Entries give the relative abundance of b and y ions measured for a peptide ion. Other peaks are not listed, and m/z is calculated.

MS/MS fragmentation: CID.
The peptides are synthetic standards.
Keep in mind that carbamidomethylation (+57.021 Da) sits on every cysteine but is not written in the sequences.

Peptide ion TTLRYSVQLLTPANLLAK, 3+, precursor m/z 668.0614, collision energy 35
203.103 : 1 b2
218.150 : 2 y2
222.663 : 1 y4²⁺
315.203 : 1 y6²⁺
316.187 : 1 b3
318.179 : 2 b5²⁺
331.234 : 2 y3
363.729 : 9 y7²⁺
411.229 : 2 b7²⁺
414.253 : 6 y8²⁺
444.318 : 3 y4
470.795 : 4 y9²⁺
472.288 : 4 b4
475.259 : 10 b8²⁺
527.337 : 5 y10²⁺
531.801 : 68 b9²⁺
558.361 : 4 y5
588.343 : 93 b10²⁺
591.366 : 6 y11²⁺
629.398 : 30 y6
635.351 : 7 b5
638.867 : 100 b11²⁺
640.900 : 11 y12²⁺
687.393 : 1 b12²⁺
722.383 : 5 b6
726.451 : 93 y7
765.948 : 2 y14²⁺
821.452 : 13 b7
827.499 : 83 y8
836.475 : 4 b15²⁺
893.017 : 7 b16²⁺
900.541 : 4 y16²⁺
928.536 : 13 b17²⁺
940.583 : 14 y9
949.510 : 15 b8
1053.667 : 5 y10
1062.594 : 11 b9
1175.678 : 3 b10
1181.725 : 1 y11
1276.726 : 2 b11
1280.794 : 1 y12

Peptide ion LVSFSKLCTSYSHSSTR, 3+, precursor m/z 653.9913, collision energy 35
213.160 : 5 b2
276.167 : 2 y2
294.148 : 1 y5²⁺
300.192 : 2 b3
337.664 : 1 y6²⁺
363.199 : 3 y3
388.239 : 1 b7²⁺
419.196 : 2 y7²⁺
447.260 : 1 b4
450.231 : 7 y4
462.712 : 2 y8²⁺
468.255 : 1 b8²⁺
513.236 : 2 y9²⁺
534.292 : 2 b5
562.294 : 2 b10²⁺
587.290 : 6 y5
593.251 : 3 y10²⁺
662.387 : 1 b6
674.322 : 6 y6
687.342 : 1 b12²⁺
713.841 : 7 y12²⁺
757.357 : 11 y13²⁺
775.471 : 2 b7
799.388 : 1 b14²⁺
830.891 : 9 y14²⁺
837.385 : 4 y7
842.904 : 1 b15²⁺
874.407 : 100 y15²⁺
893.427 : 2 b16²⁺
923.941 : 3 y16²⁺
924.417 : 7 y8
935.502 : 1 b8
1025.465 : 3 y9
1036.550 : 1 b9
1123.582 : 1 b10
1185.495 : 1 y10
1286.645 : 1 b11
1298.579 : 1 y11
1373.677 : 1 b12
1426.674 : 1 y12
1513.706 : 1 y13

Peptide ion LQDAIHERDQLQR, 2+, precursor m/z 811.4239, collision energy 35
242.150 : 1 b2
303.178 : 1 y2
339.682 : 1 b6²⁺
357.177 : 2 b3
404.203 : 1 b7²⁺
408.228 : 1 y6²⁺
416.262 : 1 y3
428.214 : 1 b4
472.749 : 1 y7²⁺
482.254 : 1 b8²⁺
539.767 : 1 b9²⁺
541.279 : 3 y8²⁺
541.298 : 3 b5
544.320 : 34 y4
597.821 : 2 y9²⁺
603.797 : 2 b10²⁺
633.339 : 100 y10²⁺
659.347 : 8 y5
660.339 : 4 b11²⁺
678.357 : 3 b6
690.853 : 8 y11²⁺
724.368 : 4 b12²⁺
754.882 : 1 y12²⁺
807.400 : 1 b7
815.448 : 1 y6
944.491 : 1 y7
963.501 : 3 b8
1078.528 : 42 b9
1081.550 : 1 y8
1194.634 : 1 y9
1206.586 : 2 b10
1265.671 : 1 y10
1319.670 : 2 b11
1380.698 : 1 y11
1447.729 : 8 b12

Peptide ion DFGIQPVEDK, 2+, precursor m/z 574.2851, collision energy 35
262.140 : 7 y2
263.103 : 20 b2
294.155 : 1 y5²⁺
320.124 : 35 b3
358.185 : 1 y6²⁺
391.182 : 7 y3
433.208 : 52 b4
443.237 : 6 y8²⁺
490.251 : 1 y4
516.772 : 4 y9²⁺
561.267 : 30 b5
587.304 : 63 y5
658.320 : 1 b6
715.362 : 100 y6
757.388 : 6 b7
828.446 : 8 y7
885.468 : 62 y8
886.430 : 31 b8
1001.457 : 2 b9
1032.536 : 1 y9

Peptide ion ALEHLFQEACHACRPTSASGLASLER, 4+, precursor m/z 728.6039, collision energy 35
209.126 : 1 y3²⁺
226.119 : 1 b4²⁺
282.661 : 1 b5²⁺
288.161 : 2 y5²⁺
304.162 : 5 y2
314.171 : 4 b3
356.195 : 2 b6²⁺
373.214 : 1 y7²⁺
416.730 : 2 y8²⁺
417.246 : 8 y3
420.224 : 2 b7²⁺
446.208 : 3 b11³⁺
451.230 : 25 b4
452.248 : 7 y9²⁺
484.745 : 7 b8²⁺
502.256 : 2 y14³⁺
504.278 : 42 y4
520.264 : 5 b9²⁺
523.231 : 4 b13³⁺
546.288 : 5 y11²⁺
564.314 : 40 b5
571.621 : 27 y16³⁺
575.265 : 69 b14³⁺
575.315 : 69 y5
594.815 : 5 y12²⁺
600.279 : 6 b10²⁺
607.615 : 5 b15³⁺
624.965 : 19 y17³⁺
668.809 : 25 b11²⁺
670.309 : 28 b17³⁺
672.865 : 35 y13²⁺
688.399 : 19 y6
691.658 : 25 y19³⁺
693.988 : 38 b18³⁺
704.327 : 27 b12²⁺
711.382 : 87 b6
722.998 : 3 b19³⁺
734.344 : 9 y20³⁺
742.006 : 32 b20³⁺
745.420 : 25 y7
752.880 : 51 y14²⁺
779.700 : 32 b21³⁺
783.367 : 32 y21³⁺
788.399 : 84 y15²⁺
832.390 : 32 b23³⁺
832.452 : 32 y8
839.441 : 11 b7
856.928 : 83 y16²⁺
862.393 : 10 b14²⁺
866.748 : 100 y23³⁺
903.489 : 38 y9
909.762 : 67 y24³⁺
910.920 : 40 b15²⁺
913.099 : 15 b25³⁺
936.944 : 48 y17²⁺
947.457 : 4 y25³⁺
961.443 : 5 b16²⁺
968.484 : 22 b8
972.462 : 24 y18²⁺
990.521 : 6 y10
1004.959 : 4 b17²⁺
1036.984 : 17 y19²⁺
1039.521 : 14 b9
1040.478 : 17 b18²⁺
1083.994 : 3 b19²⁺
1091.569 : 3 y11
1101.013 : 4 y20²⁺
1112.505 : 29 b20²⁺
1169.047 : 8 b21²⁺
1174.547 : 19 y21²⁺
1188.622 : 9 y12
1199.551 : 9 b10
1204.565 : 2 b22²⁺
1231.089 : 1 y22²⁺
1248.081 : 1 b23²⁺
1336.610 : 1 b11

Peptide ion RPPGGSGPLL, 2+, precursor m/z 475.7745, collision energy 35
233.132 : 1 b5²⁺
245.186 : 1 y2
254.161 : 4 b2
305.159 : 1 b7²⁺
342.239 : 4 y3
351.214 : 1 b3
353.685 : 27 b8²⁺
399.260 : 2 y4
408.235 : 1 b4
410.227 : 100 b9²⁺
465.257 : 1 b5
486.292 : 1 y5
543.314 : 1 y6
552.289 : 3 b6
600.335 : 1 y7
609.310 : 9 b7
697.388 : 3 y8
706.363 : 1 b8
794.441 : 1 y9
819.447 : 21 b9

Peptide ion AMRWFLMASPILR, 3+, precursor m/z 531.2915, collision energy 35
175.119 : 5 y1
201.147 : 1 y3²⁺
203.085 : 2 b2
249.674 : 26 y4²⁺
273.136 : 1 b4²⁺
288.203 : 7 y2
293.190 : 16 y5²⁺
328.708 : 10 y6²⁺
346.671 : 5 b5²⁺
359.186 : 2 b3
394.228 : 31 y7²⁺
401.287 : 10 y3
403.213 : 54 b6²⁺
450.770 : 11 y8²⁺
468.733 : 84 b7²⁺
498.340 : 100 y4
504.251 : 96 b8²⁺
545.265 : 4 b4
547.767 : 73 b9²⁺
585.372 : 76 y5
596.294 : 3 b10²⁺
617.344 : 1 y10²⁺
652.836 : 2 b11²⁺
656.409 : 66 y6
692.334 : 12 b5
695.395 : 6 y11²⁺
709.378 : 5 b12²⁺
787.449 : 28 y7
805.418 : 44 b6
900.534 : 2 y8
936.458 : 16 b7
1007.495 : 8 b8
1094.527 : 5 b9

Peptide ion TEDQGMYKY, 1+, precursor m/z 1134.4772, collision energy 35
346.124 : 5 b3
473.239 : 25 y3
474.183 : 5 b4
531.205 : 8 b5
604.280 : 12 y4
661.301 : 45 y5
662.245 : 32 b6
789.360 : 96 y6
825.308 : 65 b7
904.387 : 100 y7
953.403 : 18 b8
1033.430 : 3 y8

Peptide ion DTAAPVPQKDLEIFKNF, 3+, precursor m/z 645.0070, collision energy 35
217.082 : 2 b2
278.150 : 1 y4²⁺
280.129 : 2 y2
288.119 : 4 b3
334.692 : 1 y5²⁺
359.156 : 9 b4
399.213 : 1 y6²⁺
408.224 : 2 y3
455.755 : 1 y7²⁺
456.209 : 1 b5
512.259 : 3 b10²⁺
513.269 : 2 y8²⁺
555.277 : 18 b6
555.293 : 18 y4
568.801 : 6 b11²⁺
577.316 : 2 y9²⁺
633.322 : 17 b12²⁺
641.346 : 1 y10²⁺
652.330 : 1 b7
668.377 : 8 y5
689.864 : 13 b13²⁺
689.872 : 13 y11²⁺
739.406 : 3 y12²⁺
763.398 : 9 b14²⁺
780.389 : 3 b8
787.932 : 100 y13²⁺
797.419 : 8 y6
823.451 : 16 y14²⁺
827.446 : 8 b15²⁺
858.970 : 31 y15²⁺
884.467 : 17 b16²⁺
908.484 : 2 b9
909.493 : 2 y16²⁺
910.503 : 2 y7
1023.511 : 2 b10
1025.530 : 1 y8
1136.595 : 1 b11
1153.625 : 1 y9
1265.637 : 1 b12
1378.721 : 1 b13
1378.737 : 1 y11
1525.790 : 1 b14

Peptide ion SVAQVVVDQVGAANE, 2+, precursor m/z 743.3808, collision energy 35
258.145 : 2 b3
262.103 : 9 y2
333.140 : 6 y3
386.203 : 7 b4
404.178 : 4 y4
461.199 : 20 y5
485.272 : 23 b5
560.267 : 15 y6
584.340 : 38 b6
683.409 : 68 b7
688.326 : 10 y7
798.436 : 8 b8
803.353 : 100 y8
902.421 : 72 y9
926.494 : 12 b9
1001.490 : 44 y10
1025.563 : 38 b10
1082.584 : 10 b11
1100.558 : 15 y11
1153.621 : 45 b12
1224.658 : 19 b13
1228.617 : 5 y12
1299.654 : 1 y13
1338.701 : 2 b14